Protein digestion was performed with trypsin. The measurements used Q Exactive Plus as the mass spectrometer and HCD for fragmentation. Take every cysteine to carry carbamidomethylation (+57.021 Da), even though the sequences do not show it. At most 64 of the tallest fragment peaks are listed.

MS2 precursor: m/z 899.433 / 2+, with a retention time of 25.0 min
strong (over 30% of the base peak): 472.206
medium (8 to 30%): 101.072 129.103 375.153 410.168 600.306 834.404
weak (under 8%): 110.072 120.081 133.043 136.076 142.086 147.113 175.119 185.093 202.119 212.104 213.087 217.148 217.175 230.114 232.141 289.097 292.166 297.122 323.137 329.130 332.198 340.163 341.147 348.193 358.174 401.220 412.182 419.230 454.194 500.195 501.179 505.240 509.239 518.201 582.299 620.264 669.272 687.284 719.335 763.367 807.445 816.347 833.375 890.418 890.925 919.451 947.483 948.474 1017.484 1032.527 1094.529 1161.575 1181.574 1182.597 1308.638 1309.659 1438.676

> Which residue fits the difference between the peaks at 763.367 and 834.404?
A gap of 71.037 fits alanine (A), residue mass 71.037.

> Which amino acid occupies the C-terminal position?
Aspartate (D)

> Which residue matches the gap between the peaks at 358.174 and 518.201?
For a gap of 160.027, the match is cysteine (C) with carbamidomethylation, with residue mass 160.031.

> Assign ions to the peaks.
472.206: y(5), 600.306: y(6), 375.153: y(4), 834.404: y(8), 101.072: a(1), 358.174: b(3), 501.179: b(4)-NH3, 341.147: b(3)-NH3, 1181.574: y(11), 136.076: imm(Y), 292.166: internal YK, 212.104: b(2)-H2O, 419.230: internal SFIA, 230.114: b(2), 1182.597: y(11) isotope, 348.193: internal SFI, 763.367: y(7), 947.483: y(9), 582.299: y(6)-H2O, 890.925: parent-NH3(2+), 340.163: b(3)-H2O, 1017.484: b(9)-H2O, 120.081: imm(F), 890.418: parent-H2O(2+), 1308.638: b(11)-H2O, 500.195: b(4)-H2O, 948.474: y(9) isotope, 133.043: imm(C(cam)), 518.201: b(4), 687.284: b(6)-NH3, 289.097: internal QC, 332.198: internal FIA, 213.087: b(2)-NH3, 454.194: y(5)-H2O, 202.119: a(2), 833.375: b(7)-H2O, 1309.659: b(11)-NH3

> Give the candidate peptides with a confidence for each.
#1 QTQCVSFIAYKPPGSD (confident, 99%)

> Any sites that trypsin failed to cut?
There are none.

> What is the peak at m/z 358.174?
The identity of the m/z 358.174 peak is b(3): the first 3 residues (QTQ), charge 1+.

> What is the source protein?
Ribulose bisphosphate carboxylase small subunit, chloroplastic (RBCS, P05348), residues 155 to 170 (other genes whose proteins hold it: 1).